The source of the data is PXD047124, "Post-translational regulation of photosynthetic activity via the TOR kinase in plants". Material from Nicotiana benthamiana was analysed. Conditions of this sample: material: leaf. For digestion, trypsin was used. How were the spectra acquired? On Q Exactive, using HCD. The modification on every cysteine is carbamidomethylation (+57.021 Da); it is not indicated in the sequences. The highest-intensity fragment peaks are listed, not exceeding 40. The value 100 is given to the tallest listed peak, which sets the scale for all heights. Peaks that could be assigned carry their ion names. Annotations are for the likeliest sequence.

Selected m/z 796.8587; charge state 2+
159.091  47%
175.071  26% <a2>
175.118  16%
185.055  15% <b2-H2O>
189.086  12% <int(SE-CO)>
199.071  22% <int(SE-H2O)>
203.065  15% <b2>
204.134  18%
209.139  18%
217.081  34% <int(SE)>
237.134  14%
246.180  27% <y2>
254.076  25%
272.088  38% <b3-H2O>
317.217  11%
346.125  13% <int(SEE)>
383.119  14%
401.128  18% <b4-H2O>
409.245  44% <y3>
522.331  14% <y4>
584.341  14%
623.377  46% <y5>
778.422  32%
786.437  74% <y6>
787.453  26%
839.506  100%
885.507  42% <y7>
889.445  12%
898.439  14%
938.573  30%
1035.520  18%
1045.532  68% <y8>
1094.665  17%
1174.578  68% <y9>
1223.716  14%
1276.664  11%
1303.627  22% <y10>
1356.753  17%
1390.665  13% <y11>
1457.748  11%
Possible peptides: {"DSSEECVYTLYVK": "high"}
Mods: only the fixed ones
Molecular formula: C69H105N15O26S
Calculated monoisotopic mass: 1591.7076 Da
Precursor error: -3.0 ppm
Explained intensity: 56%
Backbone bonds with an ion: 10 of 12
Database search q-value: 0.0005
Precursor neutral mass: 1591.703 Da
Cleavage: one end was not made by the enzyme
Residues the ladder does not order: D1-S2, V12-K13